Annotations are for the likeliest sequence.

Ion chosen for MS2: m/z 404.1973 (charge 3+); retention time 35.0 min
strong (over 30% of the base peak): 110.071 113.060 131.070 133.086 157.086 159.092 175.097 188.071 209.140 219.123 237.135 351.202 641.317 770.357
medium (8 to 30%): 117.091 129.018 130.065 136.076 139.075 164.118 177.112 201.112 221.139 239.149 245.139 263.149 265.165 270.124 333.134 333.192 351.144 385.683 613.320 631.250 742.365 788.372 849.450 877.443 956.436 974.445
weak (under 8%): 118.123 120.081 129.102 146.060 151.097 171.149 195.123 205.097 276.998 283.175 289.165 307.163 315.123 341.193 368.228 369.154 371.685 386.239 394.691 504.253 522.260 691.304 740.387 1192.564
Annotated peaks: 205.097 -> y1+; 974.445 -> y7+; 237.135 -> b2+; 289.165 -> b5++; 740.387 -> b6+; 877.443 -> b7+; 956.436 -> y7-H2O+; 219.123 -> b2-H2O+; 209.140 -> a2+; 849.450 -> a7+; 341.193 -> internal-PSR; 641.317 -> internal-PSRYH; 770.357 -> internal-PSRYHE; 110.071 -> immonium H; 136.076 -> immonium Y; 159.092 -> immonium W
Call: HVPSRYHEW (0.99)
Elemental formula: C56H75N17O14; Calculated monoisotopic mass: 1209.5679 Da; Intensity explained: 31%; Backbone bonds with an ion: 5 of 8; Protein match: Alpha/beta-tubulin-N-acetyltransferase 9 (NAT9, Q9BTE0); Location: 23-31; Neutral mass: 1209.570 Da; Order not fixed by the main ion series: H1-V2, P3-R5

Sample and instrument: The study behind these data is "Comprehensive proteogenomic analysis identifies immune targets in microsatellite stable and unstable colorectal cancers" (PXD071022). Biological source: Homo sapiens. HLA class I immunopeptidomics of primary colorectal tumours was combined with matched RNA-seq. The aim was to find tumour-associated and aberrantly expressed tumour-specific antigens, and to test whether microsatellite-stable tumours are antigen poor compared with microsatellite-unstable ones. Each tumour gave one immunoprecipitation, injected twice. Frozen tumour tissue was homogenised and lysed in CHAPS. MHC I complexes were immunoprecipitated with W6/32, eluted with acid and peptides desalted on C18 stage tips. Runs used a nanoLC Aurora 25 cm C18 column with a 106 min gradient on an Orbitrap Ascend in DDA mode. Experimental condition: material: primary tumor tissue (large intestine); clinical group: colorectal adenocarcinoma; extract: HLA class I peptides (W6/32 immunoprecipitation). Take into account that no protease digestion was applied to these peptides. The instrument in this experiment was Orbitrap Ascend.